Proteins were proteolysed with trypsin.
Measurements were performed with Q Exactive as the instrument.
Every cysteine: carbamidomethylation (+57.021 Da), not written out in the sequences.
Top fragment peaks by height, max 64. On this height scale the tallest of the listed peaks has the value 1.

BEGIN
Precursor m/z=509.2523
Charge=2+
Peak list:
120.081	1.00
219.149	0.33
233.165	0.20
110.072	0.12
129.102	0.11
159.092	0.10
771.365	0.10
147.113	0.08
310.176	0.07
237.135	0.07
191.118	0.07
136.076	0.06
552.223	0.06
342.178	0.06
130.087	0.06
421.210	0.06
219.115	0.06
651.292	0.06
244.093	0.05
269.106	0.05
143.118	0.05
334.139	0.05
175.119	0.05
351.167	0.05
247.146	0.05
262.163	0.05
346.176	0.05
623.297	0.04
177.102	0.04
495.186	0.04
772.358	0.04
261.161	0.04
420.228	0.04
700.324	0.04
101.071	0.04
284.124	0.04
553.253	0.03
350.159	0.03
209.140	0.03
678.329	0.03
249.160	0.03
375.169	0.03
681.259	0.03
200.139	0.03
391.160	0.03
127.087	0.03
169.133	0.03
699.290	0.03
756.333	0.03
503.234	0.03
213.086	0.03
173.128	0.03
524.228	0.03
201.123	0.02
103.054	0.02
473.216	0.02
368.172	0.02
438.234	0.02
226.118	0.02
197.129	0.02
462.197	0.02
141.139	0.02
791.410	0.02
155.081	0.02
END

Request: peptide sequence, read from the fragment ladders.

The precursor at m/z 509.2523 with charge 2+ has a neutral mass of 1016.490 Da.

The y series goes from the C-terminus, and its starting value is water plus a proton (19.018):
y1 147.113: +128.095 = K
y2 310.176: +163.063 = Y
y3 438.234: +128.058 = Q
y4 553.253: +115.019 = D
y5 700.324: +147.071 = F
y6 771.365: +71.041 = A
From the last y ion to the intact peptide (MH+): 246.13 = perhaps F + V (order unknown)

Putting the steps together: (246.13 Da)AFDQYK. This is not a full sequence.

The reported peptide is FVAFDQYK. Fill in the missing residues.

Gap 246.13 -> FV (246.137)
The peptide's calculated mass is 1016.497 Da.

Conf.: 90%
Peaks accounted for: 147.113 -> y(1), 310.176 -> y(2), 438.234 -> y(3), 553.253 -> y(4), 700.324 -> y(5), 771.365 -> y(6), 247.146 -> b(2), 129.102 -> y(1)-H2O, 130.087 -> y(1)-NH3, 421.210 -> y(3)-NH3, 219.149 -> a(2), 244.093 -> internal-DQ, 334.139 -> internal-AFD, 391.160 -> internal-FDQ, 462.197 -> internal-AFDQ, 101.071 -> immonium Q, 120.081 -> immonium F, 136.076 -> immonium Y